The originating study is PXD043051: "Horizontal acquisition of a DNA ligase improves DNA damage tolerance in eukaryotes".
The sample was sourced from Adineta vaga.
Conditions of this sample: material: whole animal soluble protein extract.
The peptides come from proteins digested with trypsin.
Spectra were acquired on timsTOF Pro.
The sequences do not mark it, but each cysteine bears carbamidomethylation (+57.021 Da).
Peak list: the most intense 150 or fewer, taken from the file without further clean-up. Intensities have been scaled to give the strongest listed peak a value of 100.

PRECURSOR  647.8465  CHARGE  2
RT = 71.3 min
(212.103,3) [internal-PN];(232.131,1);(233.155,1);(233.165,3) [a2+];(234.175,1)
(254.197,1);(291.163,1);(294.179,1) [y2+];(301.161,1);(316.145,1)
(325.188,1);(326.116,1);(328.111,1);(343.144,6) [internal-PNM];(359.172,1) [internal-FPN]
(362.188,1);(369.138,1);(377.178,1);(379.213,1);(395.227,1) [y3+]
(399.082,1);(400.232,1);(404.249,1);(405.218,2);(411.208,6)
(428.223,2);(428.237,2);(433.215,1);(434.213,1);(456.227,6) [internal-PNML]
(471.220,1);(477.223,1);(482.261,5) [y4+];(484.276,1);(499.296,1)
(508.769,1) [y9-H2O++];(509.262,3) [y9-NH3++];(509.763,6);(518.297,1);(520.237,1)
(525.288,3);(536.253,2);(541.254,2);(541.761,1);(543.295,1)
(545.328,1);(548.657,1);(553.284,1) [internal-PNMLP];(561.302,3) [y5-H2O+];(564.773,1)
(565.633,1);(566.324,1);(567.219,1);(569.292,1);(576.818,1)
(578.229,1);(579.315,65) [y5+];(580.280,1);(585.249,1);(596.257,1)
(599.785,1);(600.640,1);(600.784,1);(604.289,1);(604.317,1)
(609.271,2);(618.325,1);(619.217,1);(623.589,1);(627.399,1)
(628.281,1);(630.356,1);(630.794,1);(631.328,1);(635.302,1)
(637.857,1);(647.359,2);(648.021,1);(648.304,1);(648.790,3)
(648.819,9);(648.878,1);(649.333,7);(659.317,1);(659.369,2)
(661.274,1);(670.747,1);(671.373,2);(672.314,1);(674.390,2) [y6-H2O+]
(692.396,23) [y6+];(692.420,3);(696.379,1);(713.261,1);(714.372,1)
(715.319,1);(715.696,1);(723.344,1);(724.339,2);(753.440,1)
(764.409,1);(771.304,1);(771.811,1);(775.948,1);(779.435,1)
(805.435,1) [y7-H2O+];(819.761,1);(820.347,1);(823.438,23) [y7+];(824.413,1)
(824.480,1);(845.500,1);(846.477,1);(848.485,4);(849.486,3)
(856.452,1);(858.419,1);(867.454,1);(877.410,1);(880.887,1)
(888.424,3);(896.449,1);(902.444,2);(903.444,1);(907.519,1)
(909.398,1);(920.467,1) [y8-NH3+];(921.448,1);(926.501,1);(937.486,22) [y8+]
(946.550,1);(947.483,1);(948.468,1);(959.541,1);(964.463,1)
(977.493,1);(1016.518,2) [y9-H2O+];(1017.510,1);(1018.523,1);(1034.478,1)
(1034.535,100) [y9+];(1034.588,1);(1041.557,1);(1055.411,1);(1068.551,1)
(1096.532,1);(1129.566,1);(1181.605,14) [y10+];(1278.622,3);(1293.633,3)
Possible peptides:
1. LFPNMLPSTFK	very strong, 99%
Elemental formula: C62H95N13O15S | Monoisotopic mass: 1293.6791 Da | Share of listed intensity explained: 62% | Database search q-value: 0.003 | Observed mass: 1293.678 Da | Residues whose order the peaks leave open: F10-K11